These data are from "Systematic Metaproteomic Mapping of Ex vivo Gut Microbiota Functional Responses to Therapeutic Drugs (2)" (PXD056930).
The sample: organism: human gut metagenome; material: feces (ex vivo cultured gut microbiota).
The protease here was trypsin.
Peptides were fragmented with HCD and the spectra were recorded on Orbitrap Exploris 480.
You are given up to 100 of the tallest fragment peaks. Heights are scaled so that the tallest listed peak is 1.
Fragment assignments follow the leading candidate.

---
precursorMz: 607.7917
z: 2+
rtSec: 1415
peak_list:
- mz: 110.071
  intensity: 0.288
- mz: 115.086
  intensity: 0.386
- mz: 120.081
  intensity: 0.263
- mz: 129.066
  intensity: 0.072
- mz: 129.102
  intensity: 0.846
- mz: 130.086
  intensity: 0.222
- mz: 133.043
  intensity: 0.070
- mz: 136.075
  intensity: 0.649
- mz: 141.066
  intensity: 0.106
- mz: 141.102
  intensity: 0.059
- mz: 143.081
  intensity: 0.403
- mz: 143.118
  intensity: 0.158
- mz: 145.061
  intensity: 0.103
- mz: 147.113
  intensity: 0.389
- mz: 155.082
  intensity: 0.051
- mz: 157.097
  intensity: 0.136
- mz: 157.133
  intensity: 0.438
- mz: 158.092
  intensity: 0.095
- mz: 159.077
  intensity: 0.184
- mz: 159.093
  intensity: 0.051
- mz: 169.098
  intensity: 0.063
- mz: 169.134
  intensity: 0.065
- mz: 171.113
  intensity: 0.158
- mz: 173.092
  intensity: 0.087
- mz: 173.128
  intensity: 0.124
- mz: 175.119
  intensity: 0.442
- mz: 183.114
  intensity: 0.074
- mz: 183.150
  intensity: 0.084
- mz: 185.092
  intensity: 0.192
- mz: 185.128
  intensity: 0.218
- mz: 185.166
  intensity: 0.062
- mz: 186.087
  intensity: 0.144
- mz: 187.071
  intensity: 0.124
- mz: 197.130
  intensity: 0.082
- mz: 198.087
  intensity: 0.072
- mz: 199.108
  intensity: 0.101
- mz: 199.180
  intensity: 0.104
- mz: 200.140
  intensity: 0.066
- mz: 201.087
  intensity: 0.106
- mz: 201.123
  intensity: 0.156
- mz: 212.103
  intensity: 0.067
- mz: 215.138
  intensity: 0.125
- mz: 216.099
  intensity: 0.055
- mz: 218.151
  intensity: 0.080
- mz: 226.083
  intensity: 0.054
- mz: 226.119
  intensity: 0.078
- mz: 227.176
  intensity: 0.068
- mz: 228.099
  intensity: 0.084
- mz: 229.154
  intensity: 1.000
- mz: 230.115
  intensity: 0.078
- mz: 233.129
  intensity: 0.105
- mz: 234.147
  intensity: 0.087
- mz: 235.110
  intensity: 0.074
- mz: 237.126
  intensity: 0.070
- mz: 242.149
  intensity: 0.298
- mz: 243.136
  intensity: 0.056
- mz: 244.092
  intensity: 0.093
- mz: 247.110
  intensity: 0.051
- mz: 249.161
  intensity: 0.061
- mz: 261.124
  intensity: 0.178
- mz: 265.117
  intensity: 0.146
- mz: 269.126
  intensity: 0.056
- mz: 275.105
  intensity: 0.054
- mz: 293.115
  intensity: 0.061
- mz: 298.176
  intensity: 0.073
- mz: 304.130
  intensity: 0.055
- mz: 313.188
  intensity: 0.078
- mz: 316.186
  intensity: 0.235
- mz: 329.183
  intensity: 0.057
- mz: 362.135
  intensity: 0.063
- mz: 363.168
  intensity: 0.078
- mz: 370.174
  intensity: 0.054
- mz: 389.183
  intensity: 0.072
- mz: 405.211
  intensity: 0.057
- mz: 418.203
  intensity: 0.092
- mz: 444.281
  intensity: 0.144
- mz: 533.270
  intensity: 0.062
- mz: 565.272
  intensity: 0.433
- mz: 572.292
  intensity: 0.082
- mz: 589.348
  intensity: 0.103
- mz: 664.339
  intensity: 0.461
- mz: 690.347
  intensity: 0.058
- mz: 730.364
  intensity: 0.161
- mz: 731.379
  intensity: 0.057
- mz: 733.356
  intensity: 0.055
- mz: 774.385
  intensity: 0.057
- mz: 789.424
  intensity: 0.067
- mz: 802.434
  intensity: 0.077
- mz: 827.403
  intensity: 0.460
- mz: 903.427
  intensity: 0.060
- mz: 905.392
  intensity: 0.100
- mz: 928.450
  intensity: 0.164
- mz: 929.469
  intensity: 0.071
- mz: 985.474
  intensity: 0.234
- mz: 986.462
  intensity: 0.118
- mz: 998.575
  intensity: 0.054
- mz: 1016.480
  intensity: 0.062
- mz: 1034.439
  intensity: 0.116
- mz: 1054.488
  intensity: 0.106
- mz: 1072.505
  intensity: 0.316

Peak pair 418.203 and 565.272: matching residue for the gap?
The difference is 147.069, which corresponds to phenylalanine (F), residue mass 147.068.

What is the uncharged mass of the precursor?
1213.569 Da, from (m/z − 1.00728) × 2.

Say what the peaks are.
y1 +R	175.119
y3 +NE	418.203
y4 +F	565.272
y5 +V	664.339
y6 +Y	827.403
y7 +T	928.450
y8 +G	985.474
y9 +S	1072.505
b2 +AA	143.081
b3 +S	230.115
y1-NH3	158.092
y9-H2O	1054.488
b3-H2O	212.103
b4-H2O	269.126
b5-H2O	370.174
a2	115.086
int. ASG-H2O	198.087
int. ASG	216.099
F immonium	120.081
Y immonium	136.075

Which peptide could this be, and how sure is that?
AASGTYVFNER
ID confidence: near certain, 99%
Other possibilities: none

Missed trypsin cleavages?
It has none.

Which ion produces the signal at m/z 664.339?
For m/z 664.339, the assignment is y5: the last 5 residues (VFNER), charge 1+.

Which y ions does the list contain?
y1, y3, y4, y5, y6, y7, y8 and y9.